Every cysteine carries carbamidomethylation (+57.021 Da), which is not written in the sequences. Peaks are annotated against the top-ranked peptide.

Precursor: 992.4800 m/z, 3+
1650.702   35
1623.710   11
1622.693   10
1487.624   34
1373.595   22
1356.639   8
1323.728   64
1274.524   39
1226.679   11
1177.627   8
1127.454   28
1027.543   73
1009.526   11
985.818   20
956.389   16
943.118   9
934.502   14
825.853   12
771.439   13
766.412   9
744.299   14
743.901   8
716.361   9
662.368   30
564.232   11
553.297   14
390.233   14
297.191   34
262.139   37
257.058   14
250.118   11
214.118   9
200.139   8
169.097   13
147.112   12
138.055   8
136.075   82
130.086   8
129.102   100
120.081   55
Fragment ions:
m/z 147.112: y1
m/z 262.139: y2
m/z 390.233: y3
m/z 553.297: y4
m/z 716.361: y5
m/z 1027.543: y8
m/z 1226.679: y10
m/z 1323.728: y11
m/z 662.368: y11++
m/z 743.901: y12++
m/z 129.102: y1-H2O
m/z 130.086: y1-NH3
m/z 1009.526: y8-H2O
m/z 169.097: int. PA
m/z 200.139: int. AK
m/z 214.118: int. VN
m/z 297.191: int. PAK
m/z 766.412: int. PTLYYK
m/z 120.081: imm F
m/z 136.075: imm Y
Possible identities:
  CPFPSRPDN(+0.98)GFVNYPAKPTLYYKDK [0.65]
  CPFPSRPDNGFVN(+0.98)YPAKPTLYYKDK [0.20]
  something else [0.15]

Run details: The material is from Homo sapiens. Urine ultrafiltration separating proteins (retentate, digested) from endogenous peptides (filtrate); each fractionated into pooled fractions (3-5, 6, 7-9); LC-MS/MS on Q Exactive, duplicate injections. Conditions of this sample: material: urine; clinical group: healthy; extract: protein fraction (ultrafiltration retentate, digested); fraction: fraction 7-9; method: LC-MS/MS, Q Exactive. The fragments were produced by HCD.